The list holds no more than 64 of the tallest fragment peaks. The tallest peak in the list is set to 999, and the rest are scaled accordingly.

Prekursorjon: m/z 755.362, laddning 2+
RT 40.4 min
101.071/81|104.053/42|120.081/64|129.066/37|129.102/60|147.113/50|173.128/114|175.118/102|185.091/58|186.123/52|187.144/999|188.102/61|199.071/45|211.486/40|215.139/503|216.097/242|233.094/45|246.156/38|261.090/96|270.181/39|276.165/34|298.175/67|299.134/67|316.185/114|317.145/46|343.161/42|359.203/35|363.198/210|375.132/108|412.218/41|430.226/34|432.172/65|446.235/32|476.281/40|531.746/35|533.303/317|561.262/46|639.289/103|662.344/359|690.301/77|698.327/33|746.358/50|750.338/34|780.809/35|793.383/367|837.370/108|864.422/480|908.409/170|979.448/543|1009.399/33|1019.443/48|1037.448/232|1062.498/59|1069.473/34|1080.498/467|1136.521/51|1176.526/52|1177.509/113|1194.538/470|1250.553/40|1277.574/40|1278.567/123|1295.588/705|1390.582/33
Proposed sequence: TLTNTDAMEGLSTR (prob. 99%)
Modified residues: none
Molecular formula: C60H104N18O25S
Monoisotopic mass: 1508.7141 Da
Neutral mass: 1508.709 Da
Annotation: imm. M 104.053, y1 175.118, a2 187.144, internal-TN-CO 188.102, b2 215.139, internal-TN 216.097, internal-ME-CO 233.094, internal-ME 261.090, y2 276.165, b3-H2O 298.175, internal-TNT-H2O 299.134, b3 316.185, internal-TNT 317.145, y3 363.198, b4-H2O 412.218, b4 430.226, internal-TNTD 432.172, y4 476.281, y10-H2O(2+) 531.746, y5 533.303, y12-H2O(2+) 639.289, y6 662.344, p-H2O(2+) 746.358, y7 793.383, y8 864.422, y9 979.448, y10 1080.498, y11-H2O 1176.526, y11-NH3 1177.509, y11 1194.538, y12-H2O 1277.574, y12-NH3 1278.567, y12 1295.588

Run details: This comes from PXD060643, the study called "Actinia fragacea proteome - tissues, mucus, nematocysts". Sample from Actinia fragacea. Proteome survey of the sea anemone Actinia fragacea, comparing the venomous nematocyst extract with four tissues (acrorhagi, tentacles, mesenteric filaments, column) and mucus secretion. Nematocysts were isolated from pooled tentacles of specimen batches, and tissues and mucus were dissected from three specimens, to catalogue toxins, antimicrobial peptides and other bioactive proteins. Experimental condition: material: nematocysts; extract: SDT buffer protein extract, trypsin digest. Proteolysis: trypsin. Mass spectrometer used: Q Exactive HF.